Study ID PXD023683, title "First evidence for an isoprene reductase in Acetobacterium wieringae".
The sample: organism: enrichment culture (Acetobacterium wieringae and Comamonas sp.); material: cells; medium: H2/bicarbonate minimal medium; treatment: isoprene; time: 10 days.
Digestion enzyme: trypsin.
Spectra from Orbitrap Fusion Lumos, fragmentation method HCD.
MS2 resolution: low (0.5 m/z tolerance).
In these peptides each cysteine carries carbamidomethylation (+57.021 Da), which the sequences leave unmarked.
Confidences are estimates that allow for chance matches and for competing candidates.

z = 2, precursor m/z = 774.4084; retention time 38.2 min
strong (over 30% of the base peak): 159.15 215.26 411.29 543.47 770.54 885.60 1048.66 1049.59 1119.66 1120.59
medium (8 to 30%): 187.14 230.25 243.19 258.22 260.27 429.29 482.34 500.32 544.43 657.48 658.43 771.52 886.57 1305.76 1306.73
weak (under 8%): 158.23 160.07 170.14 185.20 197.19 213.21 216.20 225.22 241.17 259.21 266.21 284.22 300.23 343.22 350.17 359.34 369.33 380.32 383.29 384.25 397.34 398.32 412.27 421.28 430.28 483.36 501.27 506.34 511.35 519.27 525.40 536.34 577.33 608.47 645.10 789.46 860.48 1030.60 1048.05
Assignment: EIWAYDLNPSVIK (99%)
Mods: none
Monoisotopic mass: 1546.8031 Da
Error: -0.6 ppm
Explained intensity: 80%
Cleavages seen: 9 of 12
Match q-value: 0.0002
Observed mass: 1546.802 Da
Peaks accounted for: W immonium (159.15), a_2 (215.26), b_2-H2O (225.22), b_2 (243.19), y_2 (260.27), y_3 (359.34), b_3-H2O (411.29), b_3 (429.29), b_3 isotope (430.28), b_4-H2O (482.34), b_4-H2O isotope (483.36), b_4 (500.32), b_4 isotope (501.27), y_5-H2O (525.40), y_5 (543.47), y_5 isotope (544.43), y_6 (657.48), y_6 isotope (658.43), y_7 (770.54), y_7 isotope (771.52), y_8 (885.60), y_8 isotope (886.57), y_9-H2O (1030.60), y_9 (1048.66), y_9 isotope (1049.59), y_10 (1119.66), y_10 isotope (1120.59), y_11 (1305.76), y_11 isotope (1306.73)